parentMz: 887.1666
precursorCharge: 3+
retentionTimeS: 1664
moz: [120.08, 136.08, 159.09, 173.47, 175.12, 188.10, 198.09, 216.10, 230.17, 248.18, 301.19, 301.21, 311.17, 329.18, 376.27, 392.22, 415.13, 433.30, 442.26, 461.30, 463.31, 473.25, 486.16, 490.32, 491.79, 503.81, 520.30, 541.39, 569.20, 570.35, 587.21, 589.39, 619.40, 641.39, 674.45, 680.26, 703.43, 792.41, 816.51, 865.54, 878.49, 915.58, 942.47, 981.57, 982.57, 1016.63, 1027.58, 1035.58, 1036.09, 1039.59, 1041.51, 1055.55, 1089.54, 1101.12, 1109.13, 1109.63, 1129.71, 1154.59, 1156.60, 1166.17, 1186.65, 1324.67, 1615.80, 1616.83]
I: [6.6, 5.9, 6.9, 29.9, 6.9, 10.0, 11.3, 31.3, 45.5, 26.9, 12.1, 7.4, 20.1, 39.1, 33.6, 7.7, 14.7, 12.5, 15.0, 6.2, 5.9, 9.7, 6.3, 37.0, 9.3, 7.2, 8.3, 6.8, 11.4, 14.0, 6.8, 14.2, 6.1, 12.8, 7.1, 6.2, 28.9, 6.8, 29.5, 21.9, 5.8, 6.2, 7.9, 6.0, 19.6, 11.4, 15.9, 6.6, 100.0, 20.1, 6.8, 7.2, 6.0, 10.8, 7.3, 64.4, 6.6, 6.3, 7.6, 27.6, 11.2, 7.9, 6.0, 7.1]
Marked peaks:
* 120.08 = imm(F)
* 188.10 = a2
* 198.09 = b2-H2O
* 216.10 = b2
* 230.17 = whole tag
* 301.19 = a3
* 311.17 = b3-H2O
* 329.18 = b3
* 376.27 = y1
* 442.26 = b4
* 490.32 = y2
* 589.39 = y3
* 703.43 = y4
* 816.51 = y5
* 865.54 = y11++
* 915.58 = y6
* 942.47 = internal PEDK[TMT6plex]NE
* 1016.63 = y7
* 1027.58 = y14-NH3++
* 1036.09 = y14++
* 1101.12 = y15-NH3++
* 1109.63 = y15++
* 1129.71 = y8
* 1166.17 = y16++
Peptide matches:
1. NTLIFPEDK[TMT6plex]NELTVLNVNK[TMT6plex], probability 90%
PTMs: a TMT 6/10/11-plex tag on K9 and a TMT 6/10/11-plex tag on K19
Chemical formula: C114[13C]8H201N27[15N]2O36
Precursor error: -8.2 ppm
Intensity explained: 61%
Bond coverage: 13 of 18
Organism: Chaetomium thermophilum

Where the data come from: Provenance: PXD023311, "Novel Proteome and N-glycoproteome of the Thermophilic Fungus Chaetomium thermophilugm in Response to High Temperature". The sample is from Thermochaetoides thermophila. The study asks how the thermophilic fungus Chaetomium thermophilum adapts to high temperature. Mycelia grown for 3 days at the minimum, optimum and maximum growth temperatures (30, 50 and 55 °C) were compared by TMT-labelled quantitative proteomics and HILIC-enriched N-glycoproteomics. The sample: strain: CGMCC 3.17990; material: mycelium; medium: CCM medium; time: 3 days growth; temperature: 30, 50 and 55 °C mixed in one TMT set; fraction: 4. Digestion was done with trypsin. Acquisition details: instrument Q Exactive Plus, fragmentation HCD.